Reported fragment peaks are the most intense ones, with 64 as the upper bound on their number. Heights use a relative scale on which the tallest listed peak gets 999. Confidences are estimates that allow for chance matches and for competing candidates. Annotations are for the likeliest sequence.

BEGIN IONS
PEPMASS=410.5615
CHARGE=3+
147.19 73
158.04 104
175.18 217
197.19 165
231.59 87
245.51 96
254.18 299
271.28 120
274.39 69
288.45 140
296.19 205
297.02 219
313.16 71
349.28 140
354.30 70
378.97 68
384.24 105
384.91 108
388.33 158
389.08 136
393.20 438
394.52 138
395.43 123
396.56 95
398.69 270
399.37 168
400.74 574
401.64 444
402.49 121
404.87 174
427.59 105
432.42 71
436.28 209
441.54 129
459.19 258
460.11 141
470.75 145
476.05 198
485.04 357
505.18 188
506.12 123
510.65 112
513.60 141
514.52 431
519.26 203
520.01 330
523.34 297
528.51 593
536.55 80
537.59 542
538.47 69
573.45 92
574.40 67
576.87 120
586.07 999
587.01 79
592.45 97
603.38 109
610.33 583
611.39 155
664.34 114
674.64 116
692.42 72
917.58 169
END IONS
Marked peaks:
y1: 175.18
b4(2+): 254.18
b2-NH3: 296.19
b2: 313.16
y3: 349.28
b6(2+): 354.30
precursor-H2O(3+): 404.87
b8-H2O(2+): 432.42
y4: 436.28
b8(2+): 441.54
b9(2+): 485.04
y5: 523.34
b10(2+): 528.51
y10(2+): 537.59
y6: 610.33
y6 13C: 611.39
y9: 917.58
Sequences that fit:
1. RRPPLSSSSSR [very high]
Calculated mass: 1228.6636 Da
Mass error: -0.8 ppm
Explained intensity: 34%
Cleavages seen: 9 of 10
Neutral mass: 1228.663 Da

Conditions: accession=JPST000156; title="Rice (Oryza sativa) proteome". Material from Oryza sativa was analysed. Peptides were produced with trypsin as the protease. MS used: LTQ Orbitrap. The fragment scans are low resolution (about ±0.5 m/z).